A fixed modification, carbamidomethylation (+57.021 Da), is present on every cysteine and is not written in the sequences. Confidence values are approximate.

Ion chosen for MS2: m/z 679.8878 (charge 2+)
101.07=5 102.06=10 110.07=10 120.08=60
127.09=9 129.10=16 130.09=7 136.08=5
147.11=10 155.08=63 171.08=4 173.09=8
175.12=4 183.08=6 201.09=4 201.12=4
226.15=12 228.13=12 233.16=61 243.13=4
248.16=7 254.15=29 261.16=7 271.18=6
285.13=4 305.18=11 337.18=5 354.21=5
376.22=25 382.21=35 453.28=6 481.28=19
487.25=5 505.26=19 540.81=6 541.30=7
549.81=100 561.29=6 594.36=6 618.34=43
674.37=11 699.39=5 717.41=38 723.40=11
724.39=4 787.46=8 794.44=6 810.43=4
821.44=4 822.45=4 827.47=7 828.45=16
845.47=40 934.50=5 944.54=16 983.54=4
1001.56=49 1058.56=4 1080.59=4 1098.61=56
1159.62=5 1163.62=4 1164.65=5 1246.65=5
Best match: FIPGVQVLEAGTK
Certainty: almost certain
Close rivals: none
Modifications: none
Chemical formula: C63H103N15O18
Calculated mass: 1357.7606 Da
Precursor error: +0.4 ppm
Fragment matches: 147.11 y1, 248.16 y2, 305.18 y3, 376.22 y4, 505.26 y5, 618.34 y6, 717.41 y7, 845.47 y8, 944.54 y9, 1001.56 y10, 1098.61 y11, 549.81 y11++, 261.16 b2, 129.10 y1-H2O, 130.09 y1-NH3, 487.25 y5-H2O, 827.47 y8-H2O, 828.45 y8-NH3, 1080.59 y11-H2O, 540.81 y11-H2O++, 541.30 y11-NH3++, 724.39 b7-NH3, 233.16 a2, 127.09 int(PG-CO), 155.08 int(PG), 173.09 int(EA-CO), 183.08 int(EA-H2O), 201.09 int(EA), 228.13 int(VQ), 243.13 int(LE), 254.15 int(PGV), 382.21 int(PGVQ), 481.28 int(PGVQV), 594.36 int(PGVQVL), 101.07 imm(Q), 102.06 imm(E), 120.08 imm(F)

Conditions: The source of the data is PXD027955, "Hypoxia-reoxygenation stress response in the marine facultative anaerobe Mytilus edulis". The sample derives from Mytilus edulis. Conditions of this sample: material: digestive gland mitochondria; extract: phosphoprotein enrichment; treatment: normoxic control. Cleaved with trypsin. Data were collected on Q Exactive.